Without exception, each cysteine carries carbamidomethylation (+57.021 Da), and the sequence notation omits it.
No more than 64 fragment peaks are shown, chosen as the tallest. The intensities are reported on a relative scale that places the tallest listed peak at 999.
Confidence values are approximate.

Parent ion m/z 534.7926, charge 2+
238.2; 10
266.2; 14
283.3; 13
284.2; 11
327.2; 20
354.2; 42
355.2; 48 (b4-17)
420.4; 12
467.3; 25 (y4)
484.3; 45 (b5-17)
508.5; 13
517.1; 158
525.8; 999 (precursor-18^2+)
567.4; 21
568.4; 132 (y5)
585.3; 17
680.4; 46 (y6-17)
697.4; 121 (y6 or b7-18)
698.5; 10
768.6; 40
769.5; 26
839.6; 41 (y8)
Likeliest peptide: QTAAETLAQK[Label:13C(6)15N(2)] - 99%
Formula: C38[13C]6H77N11[15N]2O17 | Precursor error: +0.4 ppm | Matched intensity: 78% | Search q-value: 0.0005 | Source protein: Pyruvate dehydrogenase E1 component subunit alpha (pdhA, P60089) | Protein's organism: Staphylococcus aureus | Precursor neutral mass: 1067.571 Da | Residues whose order the peaks leave open: Q1-T2, A3-E5, L7-K10

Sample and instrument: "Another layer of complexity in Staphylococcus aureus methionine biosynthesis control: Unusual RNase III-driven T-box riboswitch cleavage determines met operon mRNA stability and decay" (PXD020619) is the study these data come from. Organism of origin: Staphylococcus aureus subsp. aureus str. Newman. Experimental condition: strain: Newman; material: cells; medium: chemically defined medium without methionine; treatment: methionine addition after methionine deprivation; dose: 10 mM methionine. Peptides were generated by digestion with trypsin. Fragment tolerance: 0.5 m/z.